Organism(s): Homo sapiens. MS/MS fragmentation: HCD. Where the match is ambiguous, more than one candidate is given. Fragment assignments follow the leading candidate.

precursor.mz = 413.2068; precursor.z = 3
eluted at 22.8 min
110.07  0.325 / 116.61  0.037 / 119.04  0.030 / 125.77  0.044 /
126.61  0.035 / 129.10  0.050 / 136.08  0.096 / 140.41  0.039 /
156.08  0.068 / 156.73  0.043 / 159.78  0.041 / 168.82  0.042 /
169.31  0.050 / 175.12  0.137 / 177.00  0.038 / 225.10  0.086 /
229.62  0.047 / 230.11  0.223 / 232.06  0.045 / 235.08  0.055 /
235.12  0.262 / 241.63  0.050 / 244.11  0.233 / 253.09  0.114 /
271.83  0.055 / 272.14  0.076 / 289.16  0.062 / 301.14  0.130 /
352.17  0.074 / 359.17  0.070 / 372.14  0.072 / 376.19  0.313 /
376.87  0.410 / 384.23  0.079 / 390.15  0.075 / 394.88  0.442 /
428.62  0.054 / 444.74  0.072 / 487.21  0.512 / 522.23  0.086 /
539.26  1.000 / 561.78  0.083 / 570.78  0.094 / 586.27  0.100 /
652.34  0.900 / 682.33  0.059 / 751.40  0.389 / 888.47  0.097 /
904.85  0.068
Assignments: 175.12 (y1 +R); 289.16 (y2 +N); 376.19 (y3 +S); 539.26 (y4 +Y); 652.34 (y5 +L); 888.47 (y7 +HV); 444.74 (y7++); 570.78 (y9++ +HN(deam)); 235.12 (b2 +PH); 487.21 (b4 +N(deam)H); 244.11 (b4++); 586.27 (b5 +V); 272.14 (y2-NH3); 359.17 (y3-NH3); 522.23 (y4-NH3); 561.78 (y9-H2O++); 682.33 (b6-NH3); 225.10 (internal-HN(deam)-CO); 253.09 (internal-HN(deam)); 390.15 (internal-HN(deam)H); 110.07 (imm(H)); 136.08 (imm(Y))
Top candidate: PHN(deam)HVLYSNR [0.99]
Precursor mass error: -1.1 ppm
Backbone bonds with an ion: 9 of 9
Protein match: Stress-induced-phosphoprotein 1 (STIP1, P31948)
Taxon: Homo sapiens
Order taken from the database: none